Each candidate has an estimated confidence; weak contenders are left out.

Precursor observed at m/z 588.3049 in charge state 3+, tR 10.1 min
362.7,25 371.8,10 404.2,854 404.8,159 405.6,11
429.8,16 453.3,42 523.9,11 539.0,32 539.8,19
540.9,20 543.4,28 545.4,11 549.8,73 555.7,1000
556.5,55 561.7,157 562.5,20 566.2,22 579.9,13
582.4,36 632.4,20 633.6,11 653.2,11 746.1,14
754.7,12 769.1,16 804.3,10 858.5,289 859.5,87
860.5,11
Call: [TMT6plex]-K[TMT6plex]HT[Phospho]PEAGGSGQR
Confidence: confident
Theoretical neutral mass: 1761.8929 Da
Bonds covered: 2 of 11
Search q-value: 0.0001
Species: Mus musculus
Measured neutral mass: 1761.893 Da
Fragment ions:
362.7,25(unassigned) 371.8,10(unassigned) 404.2,854(b3-H3PO4(2+)) 404.8,159(unassigned) 405.6,11(unassigned)
429.8,16(unassigned) 453.3,42(unassigned) 523.9,11(unassigned) 539.0,32(unassigned) 539.8,19(unassigned)
540.9,20(unassigned) 543.4,28(y6-H2O) 545.4,11(unassigned) 549.8,73(unassigned) 555.7,1000(p-H3PO4(3+))
556.5,55(unassigned) 561.7,157(unassigned) 562.5,20(unassigned) 566.2,22(unassigned) 579.9,13(unassigned)
582.4,36(unassigned) 632.4,20(y7) 633.6,11(unassigned) 653.2,11(unassigned) 746.1,14(unassigned)
754.7,12(unassigned) 769.1,16(unassigned) 804.3,10(unassigned) 858.5,289(y9) 859.5,87(y9 13C)
860.5,11(unassigned)

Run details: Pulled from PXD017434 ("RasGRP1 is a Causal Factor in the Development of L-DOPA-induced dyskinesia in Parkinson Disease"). Sample: Mus musculus. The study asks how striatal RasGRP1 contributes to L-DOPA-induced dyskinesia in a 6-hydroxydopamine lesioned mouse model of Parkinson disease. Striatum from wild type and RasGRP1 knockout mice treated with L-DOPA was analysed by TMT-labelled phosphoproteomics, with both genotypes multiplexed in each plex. Protein digestion was performed with trypsin. Fragmentation by CID; spectra measured on Orbitrap Fusion. Fragment masses are of low resolution, good to about 0.5 m/z.